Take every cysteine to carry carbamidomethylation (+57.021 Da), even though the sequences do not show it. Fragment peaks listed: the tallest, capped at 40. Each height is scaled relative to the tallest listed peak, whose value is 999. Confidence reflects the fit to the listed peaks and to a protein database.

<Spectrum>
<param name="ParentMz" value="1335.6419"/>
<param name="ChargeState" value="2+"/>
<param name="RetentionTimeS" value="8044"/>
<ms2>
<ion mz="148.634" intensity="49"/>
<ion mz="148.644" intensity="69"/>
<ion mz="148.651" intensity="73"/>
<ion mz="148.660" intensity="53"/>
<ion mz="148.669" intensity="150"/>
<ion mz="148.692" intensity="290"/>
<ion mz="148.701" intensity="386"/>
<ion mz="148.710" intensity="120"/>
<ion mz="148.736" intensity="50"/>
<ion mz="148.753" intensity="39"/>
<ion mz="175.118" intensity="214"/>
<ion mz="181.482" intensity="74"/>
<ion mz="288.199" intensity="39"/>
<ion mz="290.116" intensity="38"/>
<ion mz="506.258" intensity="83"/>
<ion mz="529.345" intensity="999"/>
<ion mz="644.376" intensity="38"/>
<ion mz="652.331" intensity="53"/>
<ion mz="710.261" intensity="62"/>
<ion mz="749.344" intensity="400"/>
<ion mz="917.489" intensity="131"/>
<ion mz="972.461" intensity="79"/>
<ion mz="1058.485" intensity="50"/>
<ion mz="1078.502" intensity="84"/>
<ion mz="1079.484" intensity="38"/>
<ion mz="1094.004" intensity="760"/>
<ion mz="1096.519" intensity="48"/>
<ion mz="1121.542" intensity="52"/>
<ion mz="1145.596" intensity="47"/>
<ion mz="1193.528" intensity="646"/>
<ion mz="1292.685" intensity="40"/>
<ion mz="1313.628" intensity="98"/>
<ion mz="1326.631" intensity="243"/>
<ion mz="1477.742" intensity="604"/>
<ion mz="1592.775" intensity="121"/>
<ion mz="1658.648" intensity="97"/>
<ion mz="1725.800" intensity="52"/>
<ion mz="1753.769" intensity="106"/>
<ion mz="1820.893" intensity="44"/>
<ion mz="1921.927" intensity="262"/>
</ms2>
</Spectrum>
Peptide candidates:
1) LALADAGDTVEDANFVEAMADAGILR with a sodium ion in place of a proton (+21.982 Da); the site is not settled [0.40]
Measured neutral mass: 2669.269 Da
Peak annotations: 175.118 (y1), 288.199 (y2), 506.258 (b5), 529.345 (y5), 644.376 (y6), 749.344 (b8), 917.489 (y9), 1078.502 (b11), 1145.596 (y11), 1193.528 (b12), 1326.631 (p-H2O++), 1477.742 (y14), 1592.775 (y15), 1725.800 (a17), 1753.769 (b17), 1820.893 (y17), 1921.927 (y18)

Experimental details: Origin (species): Homo sapiens. Sample conditions: strain: HEK293T; material: cells; genotype: overexpression of FLAG-tagged LARS; extract: anti-FLAG affinity purification, in-gel digest of LARS band. Digest: trypsin. Data were collected on Orbitrap Eclipse.